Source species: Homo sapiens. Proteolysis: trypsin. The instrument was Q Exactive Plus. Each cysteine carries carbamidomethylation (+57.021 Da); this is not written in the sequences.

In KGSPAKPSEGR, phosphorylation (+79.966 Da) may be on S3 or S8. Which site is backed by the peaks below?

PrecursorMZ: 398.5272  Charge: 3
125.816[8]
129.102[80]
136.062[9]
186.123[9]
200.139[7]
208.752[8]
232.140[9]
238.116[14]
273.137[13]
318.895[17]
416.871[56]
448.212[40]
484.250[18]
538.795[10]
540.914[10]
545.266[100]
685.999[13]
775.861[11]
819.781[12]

y5 2+ at 273.137, y4 at 448.212 and y5 at 545.266 will fit S3 but will not fit S8. The modification is assigned to S3: KGS[Phospho]PAKPSEGR.

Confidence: high, 99%
Peaks accounted for: 545.266: y5, 448.212: y4, 484.250: y10-H3PO4 2+, 273.137: y5 2+, 232.140: y2, 186.123: b2, 200.139: internal-AK